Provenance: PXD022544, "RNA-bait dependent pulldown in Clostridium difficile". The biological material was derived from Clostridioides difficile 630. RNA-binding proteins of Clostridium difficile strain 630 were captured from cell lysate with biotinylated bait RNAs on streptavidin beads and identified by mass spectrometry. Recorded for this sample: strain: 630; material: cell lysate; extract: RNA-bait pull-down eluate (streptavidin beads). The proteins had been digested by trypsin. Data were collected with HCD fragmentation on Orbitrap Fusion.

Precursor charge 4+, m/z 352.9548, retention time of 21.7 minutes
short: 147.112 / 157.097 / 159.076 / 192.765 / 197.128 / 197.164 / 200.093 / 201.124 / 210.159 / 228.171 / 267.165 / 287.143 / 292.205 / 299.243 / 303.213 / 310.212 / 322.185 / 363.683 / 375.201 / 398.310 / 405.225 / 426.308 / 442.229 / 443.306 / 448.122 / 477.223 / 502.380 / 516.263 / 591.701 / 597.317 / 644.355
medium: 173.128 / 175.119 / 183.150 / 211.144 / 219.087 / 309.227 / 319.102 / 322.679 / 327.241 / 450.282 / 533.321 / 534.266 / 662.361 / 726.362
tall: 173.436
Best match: KVVVTGVEM(+15.99)FRK
Conf.: 99%
Formula: C63H109N17O17S; Intensity explained: 38%; Bond coverage: 8 of 11; Neutral mass: 1407.790 Da; Stretches of unproven order: K1-V2, T5-V7
Peak identities: 662.361 y5-CH4SO, 327.241 b3, 533.321 y4-CH4SO, 726.362 y5, 309.227 b3-H2O, 450.282 y3, 211.144 b2-NH3, 299.243 a3, 398.310 a4, 147.112 y1, 426.308 b4, 597.317 y4, 363.683 y5++, 303.213 y2, 210.159 b2-H2O, 310.212 b3-NH3, 228.171 b2